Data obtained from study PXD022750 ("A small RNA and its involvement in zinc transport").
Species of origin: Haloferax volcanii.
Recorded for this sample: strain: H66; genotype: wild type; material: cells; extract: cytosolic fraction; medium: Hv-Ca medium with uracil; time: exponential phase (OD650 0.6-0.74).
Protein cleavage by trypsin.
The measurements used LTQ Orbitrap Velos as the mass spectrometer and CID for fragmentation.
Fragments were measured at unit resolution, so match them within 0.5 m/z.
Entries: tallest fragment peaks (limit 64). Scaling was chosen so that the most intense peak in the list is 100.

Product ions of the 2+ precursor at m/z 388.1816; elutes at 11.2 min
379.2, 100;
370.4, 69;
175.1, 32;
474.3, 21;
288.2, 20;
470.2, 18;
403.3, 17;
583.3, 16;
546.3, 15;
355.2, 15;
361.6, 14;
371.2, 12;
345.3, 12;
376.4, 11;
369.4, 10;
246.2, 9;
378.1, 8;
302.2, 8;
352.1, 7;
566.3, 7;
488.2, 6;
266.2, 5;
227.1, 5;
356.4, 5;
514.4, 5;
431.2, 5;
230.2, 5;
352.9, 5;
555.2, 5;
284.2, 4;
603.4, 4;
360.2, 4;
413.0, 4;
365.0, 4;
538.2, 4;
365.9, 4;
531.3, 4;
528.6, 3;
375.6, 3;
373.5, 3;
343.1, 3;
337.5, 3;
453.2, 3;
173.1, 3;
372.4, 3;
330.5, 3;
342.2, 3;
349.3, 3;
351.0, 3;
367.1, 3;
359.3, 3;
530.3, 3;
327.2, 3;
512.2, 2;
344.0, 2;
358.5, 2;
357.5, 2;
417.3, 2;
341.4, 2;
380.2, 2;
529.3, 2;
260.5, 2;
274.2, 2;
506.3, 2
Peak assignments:
y(1): 175.1
y(2): 246.2
y(3): 345.3
y(4): 474.3
y(5): 603.4
b(2): 173.1
b(3): 302.2
b(4): 431.2
b(5): 530.3
b(5)-H2O: 512.2
b(6)-H2O: 583.3
a(3): 274.2
parent-H2O++: 379.2
Rank 1: DGEEVAR 0.99
Modified residues: none
Error: -2.8 ppm
Bond coverage: 5 of 6
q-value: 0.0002
Observed mass: 774.349 Da
Order not shown by the fragments: D1-G2